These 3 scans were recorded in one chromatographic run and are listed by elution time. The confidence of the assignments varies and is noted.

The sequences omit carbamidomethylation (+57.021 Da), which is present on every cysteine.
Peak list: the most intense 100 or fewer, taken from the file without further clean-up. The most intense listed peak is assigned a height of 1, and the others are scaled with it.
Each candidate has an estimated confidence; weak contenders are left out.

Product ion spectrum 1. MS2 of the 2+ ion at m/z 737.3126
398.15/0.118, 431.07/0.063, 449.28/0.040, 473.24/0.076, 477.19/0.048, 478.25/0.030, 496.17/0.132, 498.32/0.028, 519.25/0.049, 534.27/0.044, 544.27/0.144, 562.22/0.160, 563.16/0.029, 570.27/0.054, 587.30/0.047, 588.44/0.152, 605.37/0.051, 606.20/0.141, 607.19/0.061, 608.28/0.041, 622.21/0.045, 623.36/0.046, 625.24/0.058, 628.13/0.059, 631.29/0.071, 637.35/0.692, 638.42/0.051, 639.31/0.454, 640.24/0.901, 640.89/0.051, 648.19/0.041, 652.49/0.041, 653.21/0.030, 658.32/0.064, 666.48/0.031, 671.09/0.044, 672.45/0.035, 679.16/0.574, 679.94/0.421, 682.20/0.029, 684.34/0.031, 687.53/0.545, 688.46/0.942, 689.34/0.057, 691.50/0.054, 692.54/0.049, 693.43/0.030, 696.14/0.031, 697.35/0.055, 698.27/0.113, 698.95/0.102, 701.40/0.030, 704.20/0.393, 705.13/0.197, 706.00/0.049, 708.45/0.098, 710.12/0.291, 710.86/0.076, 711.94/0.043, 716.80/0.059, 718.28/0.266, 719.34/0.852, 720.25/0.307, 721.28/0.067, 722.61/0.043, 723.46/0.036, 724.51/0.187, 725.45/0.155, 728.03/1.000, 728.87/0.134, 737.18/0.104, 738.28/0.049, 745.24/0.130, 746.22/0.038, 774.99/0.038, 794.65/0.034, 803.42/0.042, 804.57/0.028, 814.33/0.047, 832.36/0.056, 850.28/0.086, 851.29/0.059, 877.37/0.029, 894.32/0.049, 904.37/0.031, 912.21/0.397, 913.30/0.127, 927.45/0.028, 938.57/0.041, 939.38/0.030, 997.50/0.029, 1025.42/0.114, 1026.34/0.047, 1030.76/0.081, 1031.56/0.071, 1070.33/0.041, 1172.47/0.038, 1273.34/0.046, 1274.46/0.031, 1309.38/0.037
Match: TVTM[Oxidation]IS[Phospho]PEDEQK
ID confidence: 99%
Calculated monoisotopic mass: 1472.6106 Da | Bond coverage: 8 of 11 | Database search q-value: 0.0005
Fragment matches: b4-H2O 431.07, y4 519.25, a5 534.27, b5-H2O 544.27, b5 562.22, b5 isotope 563.16, y10-H3PO4++ 588.44, y10++ 637.35, y5 648.19, parent-H3PO4++ 688.46, parent-H2O++ 728.03, y6 745.24, y6 isotope 746.22, y7-H3PO4 814.33, y7-H2O 894.32, y7 912.21, y7 isotope 913.30, y8-H3PO4 927.45, y8 1025.42, y8 isotope 1026.34, b9 1070.33, y9 1172.47, y10 1273.34, b11-H2O 1309.38

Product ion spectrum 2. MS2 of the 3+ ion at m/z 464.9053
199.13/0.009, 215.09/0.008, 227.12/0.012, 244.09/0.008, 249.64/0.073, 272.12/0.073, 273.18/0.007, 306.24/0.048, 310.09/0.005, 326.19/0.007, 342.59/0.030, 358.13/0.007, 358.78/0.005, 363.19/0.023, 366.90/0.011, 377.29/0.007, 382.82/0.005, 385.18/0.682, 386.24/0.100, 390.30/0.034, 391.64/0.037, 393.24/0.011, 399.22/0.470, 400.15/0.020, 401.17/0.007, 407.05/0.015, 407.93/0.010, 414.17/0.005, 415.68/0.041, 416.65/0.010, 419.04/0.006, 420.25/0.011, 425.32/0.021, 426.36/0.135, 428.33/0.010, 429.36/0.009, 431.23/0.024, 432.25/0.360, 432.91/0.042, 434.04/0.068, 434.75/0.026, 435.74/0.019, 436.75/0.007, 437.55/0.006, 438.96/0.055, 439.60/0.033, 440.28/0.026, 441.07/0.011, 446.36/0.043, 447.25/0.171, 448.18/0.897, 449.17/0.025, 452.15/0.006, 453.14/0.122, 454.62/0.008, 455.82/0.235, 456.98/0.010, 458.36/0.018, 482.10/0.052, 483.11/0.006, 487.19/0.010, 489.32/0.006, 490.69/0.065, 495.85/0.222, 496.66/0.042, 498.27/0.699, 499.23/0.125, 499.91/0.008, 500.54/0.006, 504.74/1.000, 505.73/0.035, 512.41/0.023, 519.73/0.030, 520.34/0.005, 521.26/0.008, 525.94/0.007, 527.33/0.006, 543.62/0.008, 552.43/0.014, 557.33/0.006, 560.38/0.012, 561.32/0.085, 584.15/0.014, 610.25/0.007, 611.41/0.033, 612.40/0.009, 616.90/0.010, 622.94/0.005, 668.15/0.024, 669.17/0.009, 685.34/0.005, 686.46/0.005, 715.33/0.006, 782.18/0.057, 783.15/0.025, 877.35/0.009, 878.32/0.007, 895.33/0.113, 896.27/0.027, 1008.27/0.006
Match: RSAS[Phospho]ADNLILPR
ID confidence: 80%
Could also be: RS[Phospho]ASADNLILPR (15%)
Protein: Cyclin-Y (Ccny, Q8BGU5)
Fragment matches for the leading candidate: y4++ 249.64, y2 272.12, y5++ 306.24, b7-H3PO4++ 342.59, y6++ 363.19, y3 385.18, y3 isotope 386.24, b7++ 391.64, b8-H3PO4++ 399.22, parent-H3PO4+++ 432.25, y8-H2O++ 447.25, b8++ 448.18, b9-H3PO4++ 455.82, b4 482.10, b4 isotope 483.11, y9-H3PO4++ 490.69, b9-H2O++ 495.85, y4 498.27, y4 isotope 499.23, b9++ 504.74, b10-H3PO4++ 512.41, b10++ 561.32, y5 611.41, y5 isotope 612.40, b6 668.15, b6 isotope 669.17, b7 782.18, b7 isotope 783.15, b8 895.33, b8 isotope 896.27

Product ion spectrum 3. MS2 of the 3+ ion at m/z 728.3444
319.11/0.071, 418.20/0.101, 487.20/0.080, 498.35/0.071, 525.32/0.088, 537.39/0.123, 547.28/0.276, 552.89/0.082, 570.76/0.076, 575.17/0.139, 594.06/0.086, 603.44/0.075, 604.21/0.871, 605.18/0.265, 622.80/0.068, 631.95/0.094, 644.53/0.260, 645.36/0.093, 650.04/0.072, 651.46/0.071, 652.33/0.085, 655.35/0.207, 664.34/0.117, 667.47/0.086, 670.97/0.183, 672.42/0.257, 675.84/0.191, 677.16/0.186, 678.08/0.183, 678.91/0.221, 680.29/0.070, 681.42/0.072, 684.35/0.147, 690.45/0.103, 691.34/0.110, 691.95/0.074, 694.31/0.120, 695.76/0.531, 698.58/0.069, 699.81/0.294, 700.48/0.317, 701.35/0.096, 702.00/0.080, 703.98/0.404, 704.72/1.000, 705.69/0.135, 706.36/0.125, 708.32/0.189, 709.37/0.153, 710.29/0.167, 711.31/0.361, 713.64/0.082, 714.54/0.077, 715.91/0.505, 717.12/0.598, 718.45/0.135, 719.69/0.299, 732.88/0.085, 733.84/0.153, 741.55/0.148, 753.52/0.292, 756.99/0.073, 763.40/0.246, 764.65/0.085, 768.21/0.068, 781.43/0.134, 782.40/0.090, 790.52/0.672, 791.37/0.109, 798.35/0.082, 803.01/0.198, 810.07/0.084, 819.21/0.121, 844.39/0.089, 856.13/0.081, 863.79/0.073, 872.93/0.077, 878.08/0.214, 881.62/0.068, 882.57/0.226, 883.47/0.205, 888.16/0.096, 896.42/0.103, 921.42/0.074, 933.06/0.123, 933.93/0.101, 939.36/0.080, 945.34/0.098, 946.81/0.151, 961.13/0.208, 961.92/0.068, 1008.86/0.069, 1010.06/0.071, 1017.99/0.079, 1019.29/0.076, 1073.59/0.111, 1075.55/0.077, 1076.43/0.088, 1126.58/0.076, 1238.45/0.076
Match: SSSS[Phospho]PELQTLQDILGDLGDK
ID confidence: 35%
Could also be: S[Phospho]SSSPELQTLQDILGDLGDK (25%); SS[Phospho]SSPELQTLQDILGDLGDK (20%); SSS[Phospho]SPELQTLQDILGDLGDK (15%)
Protein: Tuberin (Tsc2, Q61037)
Fragment matches for the leading candidate: y3 319.11, y10++ 537.39, y5 547.28, b11-H3PO4++ 570.76, y11++ 594.06, y6 604.21, y6 isotope 605.18, y12++ 644.53, b6 655.35, b12++ 677.16, parent-H3PO4+++ 695.76, y13++ 708.32, y7 717.12, b13++ 733.84, b14-H3PO4++ 741.55, b7 768.21, b14++ 790.52, b8-H3PO4 798.35, y16++ 878.08, b8 896.42, b17++ 933.06, y9 945.34, b19-H2O++ 1010.06, y10 1073.59, b11 1238.45

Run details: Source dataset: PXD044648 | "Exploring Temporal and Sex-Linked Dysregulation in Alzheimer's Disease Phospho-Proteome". The sample derives from Mus musculus. Experimental condition: material: hippocampus; time: 9 months of age; extract: TiO2-enriched phosphopeptides. The peptides come from proteins digested with trypsin. Instrument and fragmentation method: LTQ Orbitrap Elite, CID. Low-resolution MS/MS; allow 0.5 m/z on fragment masses.